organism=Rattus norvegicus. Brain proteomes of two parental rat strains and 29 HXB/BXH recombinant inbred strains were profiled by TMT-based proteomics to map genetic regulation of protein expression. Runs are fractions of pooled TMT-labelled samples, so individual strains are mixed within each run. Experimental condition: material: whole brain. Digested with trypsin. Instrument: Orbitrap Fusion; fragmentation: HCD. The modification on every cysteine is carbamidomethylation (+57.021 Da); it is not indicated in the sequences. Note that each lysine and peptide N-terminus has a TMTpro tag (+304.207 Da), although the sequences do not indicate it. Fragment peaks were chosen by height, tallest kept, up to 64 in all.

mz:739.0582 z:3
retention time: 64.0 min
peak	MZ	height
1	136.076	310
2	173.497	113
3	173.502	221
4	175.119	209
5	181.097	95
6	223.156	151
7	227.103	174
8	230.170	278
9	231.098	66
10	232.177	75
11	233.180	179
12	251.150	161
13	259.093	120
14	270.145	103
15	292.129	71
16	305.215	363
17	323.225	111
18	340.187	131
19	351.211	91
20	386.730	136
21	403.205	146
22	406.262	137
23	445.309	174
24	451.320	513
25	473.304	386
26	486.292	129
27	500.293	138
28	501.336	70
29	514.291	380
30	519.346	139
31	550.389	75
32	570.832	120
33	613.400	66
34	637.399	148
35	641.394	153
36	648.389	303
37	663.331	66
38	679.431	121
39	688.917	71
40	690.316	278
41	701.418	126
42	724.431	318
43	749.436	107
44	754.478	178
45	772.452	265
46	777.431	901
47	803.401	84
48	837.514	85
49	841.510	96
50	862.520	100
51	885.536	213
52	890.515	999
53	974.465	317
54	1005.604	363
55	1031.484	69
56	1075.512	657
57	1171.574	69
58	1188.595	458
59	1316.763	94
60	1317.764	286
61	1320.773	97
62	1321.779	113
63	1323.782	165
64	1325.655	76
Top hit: TLEELHLTGNLSAENNR
Chance of being right: 99%
Theoretical neutral mass: 2214.1565 Da; Precursor error: -1.7 ppm; Share of listed intensity explained: 50%; Bond coverage: 12 of 16; Protein match: Volume-regulated anion channel subunit LRRC8A (Lrrc8a, Q4V8I7); Residues: 517-533; Organism: Rattus norvegicus; Observed mass: 2214.153 Da; Residues whose order the peaks leave open: G9-N10, S12-E14
Peak labels: 175.119 (y1), 403.205 (y3), 690.316 (y6), 803.401 (y7), 974.465 (y9), 1075.512 (y10), 1188.595 (y11), 1325.655 (y12), 663.331 (y12++), 406.262 (b1), 519.346 (b2), 648.389 (b3), 777.431 (b4), 890.515 (b5), 514.291 (b6++), 570.832 (b7++), 1171.574 (y11-NH3), 501.336 (b2-H2O), 749.436 (a4), 862.520 (a5), 223.156 (int LH-CO), 231.098 (int EE-CO), 251.150 (int LH), 259.093 (int EE), 305.215 (intact tag)